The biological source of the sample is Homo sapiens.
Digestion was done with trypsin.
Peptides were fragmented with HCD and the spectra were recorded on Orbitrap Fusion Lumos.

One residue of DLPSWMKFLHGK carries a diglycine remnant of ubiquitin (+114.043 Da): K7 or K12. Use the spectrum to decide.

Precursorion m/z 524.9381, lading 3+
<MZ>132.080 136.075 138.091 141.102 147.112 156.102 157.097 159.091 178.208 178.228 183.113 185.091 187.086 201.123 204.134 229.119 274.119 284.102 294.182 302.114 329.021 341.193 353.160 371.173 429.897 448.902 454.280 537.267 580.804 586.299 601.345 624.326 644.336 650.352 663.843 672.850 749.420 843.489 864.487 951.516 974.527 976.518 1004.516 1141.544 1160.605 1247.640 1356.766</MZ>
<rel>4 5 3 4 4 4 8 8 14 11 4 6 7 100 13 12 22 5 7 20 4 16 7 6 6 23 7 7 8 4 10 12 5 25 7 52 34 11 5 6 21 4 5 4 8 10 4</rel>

A fit to y2 at 204.134, y3 at 341.193 and y5 at 601.345 is obtained with K7 and not with K12. The site is K7, that is, DLPSWMK[+114.0429]FLHGK.

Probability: 99%
Identified fragments:
* 147.112 = y1
* 157.097 = int(PS-CO)
* 159.091 = imm W
* 185.091 = int(PS)
* 201.123 = a2
* 204.134 = y2
* 229.119 = b2
* 274.119 = int(SW)
* 341.193 = y3
* 353.160 = int(PSW-H2O)
* 371.173 = int(PSW)
* 448.902 = y10^3
* 454.280 = y4
* 580.804 = y8^2
* 601.345 = y5
* 624.326 = y9^2
* 663.843 = y10-H2O^2
* 672.850 = y10^2
* 843.489 = y6
* 974.527 = y7
* 1160.605 = y8
* 1247.640 = y9